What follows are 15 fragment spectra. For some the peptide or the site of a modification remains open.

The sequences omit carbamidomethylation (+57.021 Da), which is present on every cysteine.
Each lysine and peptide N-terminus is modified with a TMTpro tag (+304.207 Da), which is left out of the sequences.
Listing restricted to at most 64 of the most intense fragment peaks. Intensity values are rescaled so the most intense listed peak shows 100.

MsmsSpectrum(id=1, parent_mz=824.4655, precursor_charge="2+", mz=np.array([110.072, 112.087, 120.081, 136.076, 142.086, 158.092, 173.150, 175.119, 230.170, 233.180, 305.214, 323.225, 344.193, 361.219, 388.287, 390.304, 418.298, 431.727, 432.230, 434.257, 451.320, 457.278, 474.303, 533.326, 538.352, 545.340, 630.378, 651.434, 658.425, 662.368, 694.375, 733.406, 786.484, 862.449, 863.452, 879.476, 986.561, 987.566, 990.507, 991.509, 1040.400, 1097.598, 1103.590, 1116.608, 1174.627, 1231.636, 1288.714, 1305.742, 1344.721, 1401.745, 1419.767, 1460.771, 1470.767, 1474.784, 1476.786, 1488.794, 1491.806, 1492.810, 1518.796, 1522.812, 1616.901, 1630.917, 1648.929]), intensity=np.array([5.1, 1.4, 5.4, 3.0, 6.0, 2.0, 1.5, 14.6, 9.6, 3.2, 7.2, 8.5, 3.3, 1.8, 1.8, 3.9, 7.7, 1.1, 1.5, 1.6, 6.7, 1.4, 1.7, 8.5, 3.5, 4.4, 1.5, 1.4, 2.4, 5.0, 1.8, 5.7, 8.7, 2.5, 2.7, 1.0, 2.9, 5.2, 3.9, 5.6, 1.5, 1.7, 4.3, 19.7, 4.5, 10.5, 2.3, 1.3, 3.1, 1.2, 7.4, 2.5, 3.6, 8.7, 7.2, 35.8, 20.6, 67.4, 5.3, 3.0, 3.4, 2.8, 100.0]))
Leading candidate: VEEAFM(ox)LGK [unlikely]
Explained peaks:
b2	533.326
tag ion	305.214
y1	451.320
b4	733.406
imm. F	120.081
b3	662.368
y6	986.561
y7-H2O	1097.598

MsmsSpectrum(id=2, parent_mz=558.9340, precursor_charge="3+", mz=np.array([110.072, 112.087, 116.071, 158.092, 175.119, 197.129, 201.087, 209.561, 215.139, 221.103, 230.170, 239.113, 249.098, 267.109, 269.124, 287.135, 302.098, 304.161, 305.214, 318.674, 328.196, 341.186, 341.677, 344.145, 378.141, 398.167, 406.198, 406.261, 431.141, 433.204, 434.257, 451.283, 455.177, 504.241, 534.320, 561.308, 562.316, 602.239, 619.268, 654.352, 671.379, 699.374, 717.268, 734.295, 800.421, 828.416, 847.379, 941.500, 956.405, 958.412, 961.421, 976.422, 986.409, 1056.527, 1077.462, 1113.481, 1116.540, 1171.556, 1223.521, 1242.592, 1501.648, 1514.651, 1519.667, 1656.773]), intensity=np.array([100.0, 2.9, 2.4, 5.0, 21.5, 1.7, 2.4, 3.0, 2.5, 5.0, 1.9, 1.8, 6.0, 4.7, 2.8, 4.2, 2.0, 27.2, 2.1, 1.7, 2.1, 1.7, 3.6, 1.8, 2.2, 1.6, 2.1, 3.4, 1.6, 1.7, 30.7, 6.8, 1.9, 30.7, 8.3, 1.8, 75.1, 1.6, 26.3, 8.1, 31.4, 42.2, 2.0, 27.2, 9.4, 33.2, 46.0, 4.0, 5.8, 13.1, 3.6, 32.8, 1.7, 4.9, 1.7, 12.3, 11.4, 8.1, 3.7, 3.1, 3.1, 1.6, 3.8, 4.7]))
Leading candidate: AVDEDEHAAEER [possible]
Explained peaks:
imm. H	110.072
y4	504.241
y2	304.161
y1	175.119
b8	1171.556
y8	956.405
y1-NH3	158.092
y2-NH3	287.135
b9	1242.592
imm. R-NH3	112.087
tag ion	305.214
int. VDE	344.145
y3	433.204

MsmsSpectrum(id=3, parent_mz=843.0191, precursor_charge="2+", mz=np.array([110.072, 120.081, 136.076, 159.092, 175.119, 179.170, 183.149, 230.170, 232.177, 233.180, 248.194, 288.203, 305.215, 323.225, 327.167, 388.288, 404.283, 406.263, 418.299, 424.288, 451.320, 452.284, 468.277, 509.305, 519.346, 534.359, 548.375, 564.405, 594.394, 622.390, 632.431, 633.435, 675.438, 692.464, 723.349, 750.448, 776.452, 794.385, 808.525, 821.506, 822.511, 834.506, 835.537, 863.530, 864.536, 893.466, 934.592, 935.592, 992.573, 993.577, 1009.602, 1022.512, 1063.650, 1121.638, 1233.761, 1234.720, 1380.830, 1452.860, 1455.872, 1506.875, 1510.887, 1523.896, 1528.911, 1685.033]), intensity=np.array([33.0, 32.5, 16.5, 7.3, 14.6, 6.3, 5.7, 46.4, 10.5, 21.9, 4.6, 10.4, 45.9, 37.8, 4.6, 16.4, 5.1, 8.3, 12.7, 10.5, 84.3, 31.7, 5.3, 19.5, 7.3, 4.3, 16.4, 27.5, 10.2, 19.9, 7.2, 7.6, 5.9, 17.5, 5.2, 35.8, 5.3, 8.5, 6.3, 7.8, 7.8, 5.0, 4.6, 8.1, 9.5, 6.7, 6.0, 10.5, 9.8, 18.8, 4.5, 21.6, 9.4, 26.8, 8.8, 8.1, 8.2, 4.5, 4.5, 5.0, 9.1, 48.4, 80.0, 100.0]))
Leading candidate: FGLQLEQLK at M+1 [probable]
Explained peaks:
y1	451.320
tag ion	305.215
b4	750.448
imm. F	120.081
b1	452.284
y2	564.405
b3	622.390
b2	509.305
b6 isotope	993.577
y3	692.464
a1	424.288
y5 isotope	935.592
a3	594.394
b6	992.573
b5 isotope	864.536
b5	863.530
y4 isotope	822.511
y4	821.506
y5	934.592
y3-NH3	675.438
a5	835.537

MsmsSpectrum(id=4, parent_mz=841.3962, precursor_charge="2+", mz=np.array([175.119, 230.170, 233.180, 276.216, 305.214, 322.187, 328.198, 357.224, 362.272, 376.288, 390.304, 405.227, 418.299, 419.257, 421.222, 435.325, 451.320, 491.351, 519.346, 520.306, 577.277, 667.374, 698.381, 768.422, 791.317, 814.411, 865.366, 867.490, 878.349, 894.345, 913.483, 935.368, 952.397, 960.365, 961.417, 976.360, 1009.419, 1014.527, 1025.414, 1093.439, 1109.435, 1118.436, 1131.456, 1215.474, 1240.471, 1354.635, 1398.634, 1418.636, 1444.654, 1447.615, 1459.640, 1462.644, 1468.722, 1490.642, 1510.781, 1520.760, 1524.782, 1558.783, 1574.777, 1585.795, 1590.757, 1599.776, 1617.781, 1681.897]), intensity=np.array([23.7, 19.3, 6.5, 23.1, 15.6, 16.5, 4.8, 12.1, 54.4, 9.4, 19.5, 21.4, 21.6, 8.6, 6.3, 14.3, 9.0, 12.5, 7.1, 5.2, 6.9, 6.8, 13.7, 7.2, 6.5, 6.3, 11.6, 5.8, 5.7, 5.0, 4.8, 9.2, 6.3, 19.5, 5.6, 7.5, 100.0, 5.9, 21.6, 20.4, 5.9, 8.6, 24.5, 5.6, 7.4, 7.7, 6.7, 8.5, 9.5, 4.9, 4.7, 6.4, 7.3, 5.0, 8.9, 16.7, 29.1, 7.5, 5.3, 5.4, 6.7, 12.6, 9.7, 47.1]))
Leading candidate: no peptide assigned

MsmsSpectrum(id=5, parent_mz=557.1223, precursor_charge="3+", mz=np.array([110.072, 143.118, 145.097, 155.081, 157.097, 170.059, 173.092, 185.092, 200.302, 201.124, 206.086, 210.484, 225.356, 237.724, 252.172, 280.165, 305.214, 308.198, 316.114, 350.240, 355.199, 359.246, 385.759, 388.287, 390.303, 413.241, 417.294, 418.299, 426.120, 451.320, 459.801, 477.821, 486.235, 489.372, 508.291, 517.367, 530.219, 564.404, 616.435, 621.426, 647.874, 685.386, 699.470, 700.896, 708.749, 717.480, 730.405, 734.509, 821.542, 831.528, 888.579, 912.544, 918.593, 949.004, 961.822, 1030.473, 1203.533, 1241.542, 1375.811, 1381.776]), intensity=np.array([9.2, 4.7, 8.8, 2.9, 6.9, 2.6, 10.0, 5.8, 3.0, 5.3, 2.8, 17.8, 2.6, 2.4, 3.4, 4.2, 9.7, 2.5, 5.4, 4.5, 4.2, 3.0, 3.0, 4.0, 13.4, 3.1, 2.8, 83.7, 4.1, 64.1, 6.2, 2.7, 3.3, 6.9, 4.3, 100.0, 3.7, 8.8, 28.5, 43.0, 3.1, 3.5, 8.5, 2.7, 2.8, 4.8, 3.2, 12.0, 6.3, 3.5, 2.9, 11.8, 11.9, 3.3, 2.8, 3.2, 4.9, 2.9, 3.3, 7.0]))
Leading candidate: no confident match

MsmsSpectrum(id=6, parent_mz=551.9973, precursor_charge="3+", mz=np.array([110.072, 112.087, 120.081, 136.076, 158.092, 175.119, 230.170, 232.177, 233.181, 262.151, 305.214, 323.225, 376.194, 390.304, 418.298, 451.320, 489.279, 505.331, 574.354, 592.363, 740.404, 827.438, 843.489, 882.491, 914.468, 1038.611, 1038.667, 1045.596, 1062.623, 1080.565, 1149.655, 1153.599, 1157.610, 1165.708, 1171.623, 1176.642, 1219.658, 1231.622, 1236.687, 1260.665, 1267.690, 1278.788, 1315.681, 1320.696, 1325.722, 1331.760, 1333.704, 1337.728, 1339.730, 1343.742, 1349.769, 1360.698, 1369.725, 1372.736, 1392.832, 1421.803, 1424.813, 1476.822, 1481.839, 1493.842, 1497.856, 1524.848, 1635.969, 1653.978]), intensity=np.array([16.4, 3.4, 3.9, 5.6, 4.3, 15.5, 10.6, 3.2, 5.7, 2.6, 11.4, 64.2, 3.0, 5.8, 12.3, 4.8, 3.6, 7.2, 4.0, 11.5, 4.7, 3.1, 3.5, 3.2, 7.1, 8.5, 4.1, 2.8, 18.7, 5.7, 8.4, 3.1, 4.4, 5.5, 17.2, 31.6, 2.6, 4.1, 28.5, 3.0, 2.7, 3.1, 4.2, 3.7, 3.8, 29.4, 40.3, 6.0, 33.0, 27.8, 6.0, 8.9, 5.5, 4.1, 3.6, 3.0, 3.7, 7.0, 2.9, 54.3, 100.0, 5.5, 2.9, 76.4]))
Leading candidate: no confident match

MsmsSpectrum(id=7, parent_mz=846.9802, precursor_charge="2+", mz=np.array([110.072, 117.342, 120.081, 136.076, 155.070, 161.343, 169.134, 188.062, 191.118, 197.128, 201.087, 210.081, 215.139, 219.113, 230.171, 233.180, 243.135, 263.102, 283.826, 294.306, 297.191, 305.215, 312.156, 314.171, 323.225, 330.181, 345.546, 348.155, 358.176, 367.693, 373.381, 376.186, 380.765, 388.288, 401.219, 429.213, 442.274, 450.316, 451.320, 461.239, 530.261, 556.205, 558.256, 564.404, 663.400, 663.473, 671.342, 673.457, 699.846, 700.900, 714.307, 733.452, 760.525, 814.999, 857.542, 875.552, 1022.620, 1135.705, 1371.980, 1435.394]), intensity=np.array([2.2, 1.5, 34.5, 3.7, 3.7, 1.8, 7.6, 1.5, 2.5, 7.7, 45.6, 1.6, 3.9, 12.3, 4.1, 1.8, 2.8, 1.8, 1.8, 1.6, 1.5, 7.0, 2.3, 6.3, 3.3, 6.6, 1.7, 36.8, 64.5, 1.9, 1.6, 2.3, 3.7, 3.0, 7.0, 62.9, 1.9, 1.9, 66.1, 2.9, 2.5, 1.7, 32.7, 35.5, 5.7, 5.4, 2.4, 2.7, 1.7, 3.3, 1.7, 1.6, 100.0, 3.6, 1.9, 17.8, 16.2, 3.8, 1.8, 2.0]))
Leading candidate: not identified

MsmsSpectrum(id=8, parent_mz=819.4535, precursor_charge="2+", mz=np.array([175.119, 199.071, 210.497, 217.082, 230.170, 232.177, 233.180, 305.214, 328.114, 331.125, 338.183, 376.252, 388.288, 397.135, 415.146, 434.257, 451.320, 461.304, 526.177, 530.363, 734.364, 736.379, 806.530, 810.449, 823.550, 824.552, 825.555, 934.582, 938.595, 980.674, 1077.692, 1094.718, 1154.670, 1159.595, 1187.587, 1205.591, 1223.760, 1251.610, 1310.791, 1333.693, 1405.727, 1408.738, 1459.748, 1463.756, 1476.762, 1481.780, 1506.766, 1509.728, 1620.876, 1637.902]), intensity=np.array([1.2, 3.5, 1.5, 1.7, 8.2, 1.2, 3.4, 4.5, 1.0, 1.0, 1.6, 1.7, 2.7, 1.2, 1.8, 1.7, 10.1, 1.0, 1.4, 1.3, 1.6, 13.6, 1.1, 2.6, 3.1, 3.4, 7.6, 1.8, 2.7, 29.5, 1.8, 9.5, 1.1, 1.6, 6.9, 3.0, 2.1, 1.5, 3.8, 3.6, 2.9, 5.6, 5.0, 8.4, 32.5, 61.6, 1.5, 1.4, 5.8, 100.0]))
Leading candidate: none found

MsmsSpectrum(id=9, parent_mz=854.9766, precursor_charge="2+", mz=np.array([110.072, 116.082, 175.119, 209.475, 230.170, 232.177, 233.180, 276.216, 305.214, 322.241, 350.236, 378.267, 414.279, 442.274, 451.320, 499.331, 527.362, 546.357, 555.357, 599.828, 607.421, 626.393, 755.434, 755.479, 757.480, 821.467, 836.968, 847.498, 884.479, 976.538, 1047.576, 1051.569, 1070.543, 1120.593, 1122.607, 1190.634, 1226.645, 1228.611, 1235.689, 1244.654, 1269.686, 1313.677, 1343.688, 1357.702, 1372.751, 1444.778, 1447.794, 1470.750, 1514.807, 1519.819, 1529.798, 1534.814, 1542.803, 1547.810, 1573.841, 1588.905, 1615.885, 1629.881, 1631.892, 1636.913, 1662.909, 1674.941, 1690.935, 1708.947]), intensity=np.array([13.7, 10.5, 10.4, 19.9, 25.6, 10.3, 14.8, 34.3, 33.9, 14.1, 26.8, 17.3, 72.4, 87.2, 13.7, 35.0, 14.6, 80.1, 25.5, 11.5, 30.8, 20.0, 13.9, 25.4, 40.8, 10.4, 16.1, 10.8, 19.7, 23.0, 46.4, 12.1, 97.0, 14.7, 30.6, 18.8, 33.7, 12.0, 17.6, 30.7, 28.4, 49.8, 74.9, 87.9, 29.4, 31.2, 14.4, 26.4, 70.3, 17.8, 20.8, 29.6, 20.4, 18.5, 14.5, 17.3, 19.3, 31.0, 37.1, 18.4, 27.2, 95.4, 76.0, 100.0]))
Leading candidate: no reliable match

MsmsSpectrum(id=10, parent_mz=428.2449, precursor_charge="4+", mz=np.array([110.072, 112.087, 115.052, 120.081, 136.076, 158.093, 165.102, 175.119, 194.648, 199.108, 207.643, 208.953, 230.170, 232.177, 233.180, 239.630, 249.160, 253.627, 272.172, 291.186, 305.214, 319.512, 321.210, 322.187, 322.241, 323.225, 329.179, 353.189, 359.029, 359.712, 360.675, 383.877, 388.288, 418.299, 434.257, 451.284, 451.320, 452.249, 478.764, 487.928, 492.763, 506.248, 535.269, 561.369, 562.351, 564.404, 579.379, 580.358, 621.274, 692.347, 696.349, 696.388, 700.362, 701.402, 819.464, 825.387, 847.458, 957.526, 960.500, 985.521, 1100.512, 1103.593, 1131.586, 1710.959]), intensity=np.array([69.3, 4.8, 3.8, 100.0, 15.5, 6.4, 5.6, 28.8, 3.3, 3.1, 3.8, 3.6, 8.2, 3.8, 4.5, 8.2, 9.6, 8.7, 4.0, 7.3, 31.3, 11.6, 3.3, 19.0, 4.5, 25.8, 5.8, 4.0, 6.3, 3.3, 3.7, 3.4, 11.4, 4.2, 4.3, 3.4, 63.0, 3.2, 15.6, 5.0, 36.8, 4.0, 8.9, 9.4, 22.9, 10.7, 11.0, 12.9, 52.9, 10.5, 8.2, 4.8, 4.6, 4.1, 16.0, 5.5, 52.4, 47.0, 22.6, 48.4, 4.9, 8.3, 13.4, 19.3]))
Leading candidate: ERQEHFQK [probable]
Explained peaks:
imm. F	120.081
imm. H	110.072
y1	451.320
b4	847.458
b5^2	492.763
tag ion	305.214
y2-NH3	562.351
a4	819.464
b6	1131.586
y2	579.379
y2-H2O	561.369
a6	1103.593
imm. R-NH3	112.087
b1	434.257
b3^2	359.712

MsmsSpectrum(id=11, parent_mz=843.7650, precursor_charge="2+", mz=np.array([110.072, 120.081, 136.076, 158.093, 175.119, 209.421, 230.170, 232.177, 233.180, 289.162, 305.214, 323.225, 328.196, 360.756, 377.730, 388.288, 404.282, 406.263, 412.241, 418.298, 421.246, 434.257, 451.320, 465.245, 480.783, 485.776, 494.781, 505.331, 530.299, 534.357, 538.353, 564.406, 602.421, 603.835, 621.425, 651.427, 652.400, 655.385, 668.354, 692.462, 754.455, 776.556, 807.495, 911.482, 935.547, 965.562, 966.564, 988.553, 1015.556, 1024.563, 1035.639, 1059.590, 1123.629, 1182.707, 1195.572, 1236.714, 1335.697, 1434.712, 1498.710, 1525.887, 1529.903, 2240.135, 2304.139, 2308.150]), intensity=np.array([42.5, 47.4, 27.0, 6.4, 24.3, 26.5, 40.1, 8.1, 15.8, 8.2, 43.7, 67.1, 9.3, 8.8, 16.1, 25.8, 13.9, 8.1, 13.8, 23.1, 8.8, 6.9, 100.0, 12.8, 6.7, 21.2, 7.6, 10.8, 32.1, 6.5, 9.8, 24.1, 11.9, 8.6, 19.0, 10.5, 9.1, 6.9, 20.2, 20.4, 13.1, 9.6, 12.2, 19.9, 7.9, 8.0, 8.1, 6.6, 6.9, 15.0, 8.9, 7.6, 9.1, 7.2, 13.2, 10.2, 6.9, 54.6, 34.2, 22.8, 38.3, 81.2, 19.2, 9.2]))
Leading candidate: unassigned

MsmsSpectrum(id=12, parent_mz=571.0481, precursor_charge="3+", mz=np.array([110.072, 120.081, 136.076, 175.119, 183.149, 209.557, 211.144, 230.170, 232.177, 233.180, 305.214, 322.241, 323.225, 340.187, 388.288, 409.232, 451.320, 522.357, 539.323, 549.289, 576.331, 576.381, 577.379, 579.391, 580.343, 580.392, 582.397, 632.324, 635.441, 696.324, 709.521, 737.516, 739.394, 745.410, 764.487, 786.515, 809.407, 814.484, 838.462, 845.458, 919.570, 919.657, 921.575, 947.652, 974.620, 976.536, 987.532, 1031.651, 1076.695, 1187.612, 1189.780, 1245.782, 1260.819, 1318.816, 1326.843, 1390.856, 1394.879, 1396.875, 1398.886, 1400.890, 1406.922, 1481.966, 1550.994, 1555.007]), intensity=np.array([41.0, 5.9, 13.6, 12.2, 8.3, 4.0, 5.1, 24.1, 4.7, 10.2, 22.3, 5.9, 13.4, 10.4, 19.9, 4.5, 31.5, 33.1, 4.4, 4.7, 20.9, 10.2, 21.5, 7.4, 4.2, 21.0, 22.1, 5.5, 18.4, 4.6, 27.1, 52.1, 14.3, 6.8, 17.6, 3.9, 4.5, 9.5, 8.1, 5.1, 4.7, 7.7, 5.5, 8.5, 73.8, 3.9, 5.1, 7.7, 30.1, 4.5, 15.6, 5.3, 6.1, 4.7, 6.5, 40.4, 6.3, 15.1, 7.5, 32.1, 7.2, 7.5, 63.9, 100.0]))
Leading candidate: KPIEIAK [likely]
Explained peaks:
y6	974.620
b1	737.516
y2	522.357
y1	451.320
b4	1076.695
a1	709.521
tag ion	305.214
y3	635.441
y4	764.487
b5	1189.780
int. PIE	340.187
b3	947.652
a3	919.657
b6	1260.819

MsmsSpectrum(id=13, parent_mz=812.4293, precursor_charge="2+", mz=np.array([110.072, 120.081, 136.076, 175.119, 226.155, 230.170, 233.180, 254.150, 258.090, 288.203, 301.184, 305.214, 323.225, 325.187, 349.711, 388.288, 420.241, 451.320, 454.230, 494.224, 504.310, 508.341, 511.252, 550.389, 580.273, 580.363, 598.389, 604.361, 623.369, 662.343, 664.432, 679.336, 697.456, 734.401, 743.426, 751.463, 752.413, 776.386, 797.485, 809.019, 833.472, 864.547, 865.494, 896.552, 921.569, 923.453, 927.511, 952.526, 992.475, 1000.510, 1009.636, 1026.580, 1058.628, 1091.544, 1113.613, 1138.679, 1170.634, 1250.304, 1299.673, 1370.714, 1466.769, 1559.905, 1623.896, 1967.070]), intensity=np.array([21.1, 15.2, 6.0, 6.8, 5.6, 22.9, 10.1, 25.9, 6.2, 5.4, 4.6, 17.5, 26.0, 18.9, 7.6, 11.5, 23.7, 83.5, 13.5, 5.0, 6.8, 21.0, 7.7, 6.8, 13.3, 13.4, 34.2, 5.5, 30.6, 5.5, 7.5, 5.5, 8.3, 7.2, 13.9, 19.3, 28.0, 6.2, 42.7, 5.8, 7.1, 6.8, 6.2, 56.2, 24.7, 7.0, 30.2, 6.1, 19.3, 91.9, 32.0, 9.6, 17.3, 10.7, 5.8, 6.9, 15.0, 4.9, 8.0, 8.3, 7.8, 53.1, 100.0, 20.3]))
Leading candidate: none found

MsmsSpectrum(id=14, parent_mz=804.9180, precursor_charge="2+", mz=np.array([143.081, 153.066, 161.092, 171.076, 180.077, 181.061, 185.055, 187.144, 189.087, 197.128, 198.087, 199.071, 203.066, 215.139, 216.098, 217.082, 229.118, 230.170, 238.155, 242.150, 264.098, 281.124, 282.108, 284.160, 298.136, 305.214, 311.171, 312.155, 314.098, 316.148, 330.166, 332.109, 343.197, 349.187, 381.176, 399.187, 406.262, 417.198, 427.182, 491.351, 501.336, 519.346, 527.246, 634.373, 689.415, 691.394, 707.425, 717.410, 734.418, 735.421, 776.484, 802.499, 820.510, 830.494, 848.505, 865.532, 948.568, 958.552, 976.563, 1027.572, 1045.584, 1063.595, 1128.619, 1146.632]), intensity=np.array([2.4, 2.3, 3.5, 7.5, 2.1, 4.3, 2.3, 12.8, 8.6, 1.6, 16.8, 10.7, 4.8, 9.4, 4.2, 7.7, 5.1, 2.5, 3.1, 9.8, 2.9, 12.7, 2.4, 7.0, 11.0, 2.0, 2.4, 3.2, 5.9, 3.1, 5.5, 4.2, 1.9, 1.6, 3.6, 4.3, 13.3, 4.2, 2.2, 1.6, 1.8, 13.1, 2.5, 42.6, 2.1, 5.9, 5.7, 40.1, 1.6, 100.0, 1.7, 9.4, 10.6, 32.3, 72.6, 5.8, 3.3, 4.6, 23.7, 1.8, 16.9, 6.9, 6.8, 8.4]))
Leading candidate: none found

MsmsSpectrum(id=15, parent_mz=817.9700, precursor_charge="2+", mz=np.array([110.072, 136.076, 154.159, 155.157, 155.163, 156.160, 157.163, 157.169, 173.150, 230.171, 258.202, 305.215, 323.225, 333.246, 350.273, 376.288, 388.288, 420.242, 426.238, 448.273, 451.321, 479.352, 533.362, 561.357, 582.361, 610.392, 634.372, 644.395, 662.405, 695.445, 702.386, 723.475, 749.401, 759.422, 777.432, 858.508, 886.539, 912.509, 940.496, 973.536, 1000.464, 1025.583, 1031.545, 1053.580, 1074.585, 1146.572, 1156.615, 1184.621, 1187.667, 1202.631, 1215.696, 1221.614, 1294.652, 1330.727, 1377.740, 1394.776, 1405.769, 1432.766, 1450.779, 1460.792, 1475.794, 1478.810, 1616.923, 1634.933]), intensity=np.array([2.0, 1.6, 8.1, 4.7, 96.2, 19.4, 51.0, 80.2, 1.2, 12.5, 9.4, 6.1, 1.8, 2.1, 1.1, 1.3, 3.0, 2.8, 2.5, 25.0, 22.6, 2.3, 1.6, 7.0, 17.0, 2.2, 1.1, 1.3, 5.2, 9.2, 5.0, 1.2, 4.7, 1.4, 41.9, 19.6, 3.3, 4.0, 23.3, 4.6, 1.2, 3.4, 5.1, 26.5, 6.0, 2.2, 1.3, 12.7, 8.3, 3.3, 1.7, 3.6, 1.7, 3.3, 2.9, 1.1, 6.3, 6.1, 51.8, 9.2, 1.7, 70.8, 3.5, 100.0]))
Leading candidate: EITEYIMK [possible]
Explained peaks:
p	1634.933
b4	777.432
b6	1053.580
b5	940.496
y1	451.321
y4	858.508
y2	582.361
b7	1184.621
y3	695.445
tag ion	305.215
a6	1025.583
imm. Y	136.076
b4-H2O	759.422

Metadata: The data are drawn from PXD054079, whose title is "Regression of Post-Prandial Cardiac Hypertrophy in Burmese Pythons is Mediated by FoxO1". The sample comes from Python bivittatus. Ventricle lysed in SDS buffer, reduced/alkylated, SP3 digestion with Lys-C/trypsin, TMTpro 16-plex labelling, high-pH reversed-phase fractionation into 12 fractions, nano C18 LC on Q Exactive HF-X, HCD MS2 data-dependent top-15. Protease: trypsin. The data come from Q Exactive HF-X. Note that fragments of known charge are reported as if singly charged.